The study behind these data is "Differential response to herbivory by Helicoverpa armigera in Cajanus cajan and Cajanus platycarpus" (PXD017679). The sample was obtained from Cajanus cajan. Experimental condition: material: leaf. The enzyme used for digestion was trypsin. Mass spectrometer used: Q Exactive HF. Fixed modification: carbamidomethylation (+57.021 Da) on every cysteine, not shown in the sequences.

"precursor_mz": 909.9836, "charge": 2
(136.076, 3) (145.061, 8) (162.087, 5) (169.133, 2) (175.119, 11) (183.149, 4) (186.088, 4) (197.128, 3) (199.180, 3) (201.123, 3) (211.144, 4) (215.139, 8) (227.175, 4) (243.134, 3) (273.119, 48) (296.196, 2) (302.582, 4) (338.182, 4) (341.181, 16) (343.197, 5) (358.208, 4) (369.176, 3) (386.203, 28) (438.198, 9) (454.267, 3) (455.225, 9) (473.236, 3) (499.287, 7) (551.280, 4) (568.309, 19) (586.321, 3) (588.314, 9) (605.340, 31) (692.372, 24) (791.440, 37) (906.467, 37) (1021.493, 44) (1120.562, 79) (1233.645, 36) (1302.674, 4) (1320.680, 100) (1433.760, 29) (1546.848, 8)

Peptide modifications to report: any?
No modifications to list.

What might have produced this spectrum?
SGQLLSIVDDVSPGIYR
Probability correct: 99%

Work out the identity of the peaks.
1320.680: y12 | 1120.562: y10 | 273.119: b3 | 1021.493: y9 | 791.440: y7 | 906.467: y8 | 1233.645: y11 | 605.340: y5 | 1433.760: y13 | 386.203: b4 | 692.372: y6 | 568.309: b6-H2O | 341.181: internal VSPG | 175.119: y1 | 588.314: y5-NH3 | 145.061: b2 | 1546.848: y14 | 499.287: b5 | 338.182: y2 | 1302.674: y12-H2O | 186.088: internal GQ | 358.208: a4 | 227.175: internal LL | 136.076: imm. Y | 201.123: internal LS | 199.180: internal LL-CO | 369.176: b4-NH3 | 586.321: b6

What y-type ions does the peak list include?
y1, y2, y5, y6, y7, y8, y9, y10, y11, y12, y13 and y14.

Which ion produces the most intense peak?
m/z 1320.680 corresponds to y12, i.e. the last 12 residues (SIVDDVSPGIYR), charge 1+.